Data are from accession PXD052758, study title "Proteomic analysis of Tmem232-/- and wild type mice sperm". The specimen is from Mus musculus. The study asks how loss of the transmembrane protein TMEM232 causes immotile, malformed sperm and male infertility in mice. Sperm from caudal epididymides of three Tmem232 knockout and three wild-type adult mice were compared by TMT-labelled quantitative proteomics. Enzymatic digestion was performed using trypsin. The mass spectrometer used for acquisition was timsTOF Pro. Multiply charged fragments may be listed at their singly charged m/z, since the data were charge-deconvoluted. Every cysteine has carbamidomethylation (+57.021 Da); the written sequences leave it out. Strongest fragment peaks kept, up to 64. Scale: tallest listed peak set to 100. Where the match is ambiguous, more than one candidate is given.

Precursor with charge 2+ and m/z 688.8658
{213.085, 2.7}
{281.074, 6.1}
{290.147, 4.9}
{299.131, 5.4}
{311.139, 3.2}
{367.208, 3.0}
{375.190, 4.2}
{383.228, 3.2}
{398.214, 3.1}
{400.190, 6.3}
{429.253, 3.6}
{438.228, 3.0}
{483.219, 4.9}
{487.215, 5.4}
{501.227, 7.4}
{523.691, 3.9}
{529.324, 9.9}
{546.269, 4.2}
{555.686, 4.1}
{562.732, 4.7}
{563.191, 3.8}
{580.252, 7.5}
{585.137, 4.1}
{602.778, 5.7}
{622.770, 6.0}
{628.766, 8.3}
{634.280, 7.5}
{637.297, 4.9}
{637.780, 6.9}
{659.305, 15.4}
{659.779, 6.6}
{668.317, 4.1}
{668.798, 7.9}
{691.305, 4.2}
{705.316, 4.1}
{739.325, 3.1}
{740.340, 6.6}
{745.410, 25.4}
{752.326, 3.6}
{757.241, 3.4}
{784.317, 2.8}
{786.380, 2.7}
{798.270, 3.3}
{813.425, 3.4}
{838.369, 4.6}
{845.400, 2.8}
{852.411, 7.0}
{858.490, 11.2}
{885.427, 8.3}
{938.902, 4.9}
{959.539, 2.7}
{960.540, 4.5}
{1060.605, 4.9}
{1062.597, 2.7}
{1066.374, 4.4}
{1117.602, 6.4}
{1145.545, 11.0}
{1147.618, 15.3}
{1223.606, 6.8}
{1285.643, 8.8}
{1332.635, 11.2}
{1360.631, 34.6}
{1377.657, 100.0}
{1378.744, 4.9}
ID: TQSTTLSEPTAIK (confidence 99%)
PTMs: none
Monoisotopic mass: 1375.7195 Da
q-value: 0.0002
Source protein: Dystrophin (Dmd, P11531)
Protein positions: 857-869
Observed mass: 1375.717 Da
Stretches of unproven order: T1-Q2, S3-T4, S7-K13
Fragment matches: 745.41 = y(7)+, 858.49 = y(8)+, 959.54 = y(9)+, 1147.62 = y(11)+, 213.09 = b(2)-NH3+, 299.13 = b(3)-H2O+, 501.23 = b(5)-H2O+